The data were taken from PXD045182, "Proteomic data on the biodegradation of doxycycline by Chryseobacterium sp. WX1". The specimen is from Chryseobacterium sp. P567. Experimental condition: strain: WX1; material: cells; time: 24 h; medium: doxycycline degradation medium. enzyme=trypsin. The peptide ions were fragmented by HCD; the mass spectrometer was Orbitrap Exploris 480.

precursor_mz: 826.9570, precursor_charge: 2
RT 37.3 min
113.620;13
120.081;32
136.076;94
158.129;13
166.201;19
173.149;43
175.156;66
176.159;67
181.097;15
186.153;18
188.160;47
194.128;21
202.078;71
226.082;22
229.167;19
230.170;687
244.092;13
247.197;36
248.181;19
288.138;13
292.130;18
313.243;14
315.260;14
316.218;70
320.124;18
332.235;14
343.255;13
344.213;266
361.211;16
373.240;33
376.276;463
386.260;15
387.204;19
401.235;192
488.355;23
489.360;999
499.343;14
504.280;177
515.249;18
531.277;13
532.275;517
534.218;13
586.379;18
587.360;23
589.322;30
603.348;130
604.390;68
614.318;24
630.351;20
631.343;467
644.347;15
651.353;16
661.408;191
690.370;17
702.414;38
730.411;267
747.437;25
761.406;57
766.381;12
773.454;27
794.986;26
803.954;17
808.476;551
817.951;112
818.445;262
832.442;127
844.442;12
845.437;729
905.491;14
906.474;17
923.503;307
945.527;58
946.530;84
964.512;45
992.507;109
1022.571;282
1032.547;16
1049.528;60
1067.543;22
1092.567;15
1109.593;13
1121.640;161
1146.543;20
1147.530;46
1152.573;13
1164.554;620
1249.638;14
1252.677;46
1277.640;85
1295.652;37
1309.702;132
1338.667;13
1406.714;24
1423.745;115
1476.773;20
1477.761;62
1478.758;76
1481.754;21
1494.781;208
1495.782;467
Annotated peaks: 376.276 [y1], 489.360 [y2], 604.390 [y3], 661.408 [y4], 808.476 [y5], 923.503 [y6], 1022.571 [y7], 1121.640 [y8], 1252.677 [y9], 1309.702 [y10], 344.213 [b1], 401.235 [b2], 532.275 [b3], 631.343 [b4], 730.411 [b5], 845.437 [b6], 992.507 [b7], 1049.528 [b8], 1164.554 [b9], 1277.640 [b10], 586.379 [y3-18], 587.360 [y3-17], 905.491 [y6-18], 906.474 [y6-17], 515.249 [b3-17], 614.318 [b4-17], 1146.543 [b9-18], 1147.530 [b9-17], 316.218 [a1], 373.240 [a2], 504.280 [a3], 603.348 [a4], 702.414 [a5], 964.512 [a7], 1249.638 [a10], 817.951 [p-18^2], 818.445 [p-17^2], 288.138 [int. GMV], 320.124 [int. DFG], 387.204 [int. GMVV], 120.081 [imm F], 230.170 [intact tag]
Best hit: (+229.16)-NGMVVDFGDIK(+229.16)
Confidence: 0.99
Could also be: -
Chemical formula: C68[13C]8H123N15[15N]2O21S
Monoisotopic mass: 1651.9009 Da
Matched intensity: 77%
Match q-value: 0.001
Neutral mass: 1651.899 Da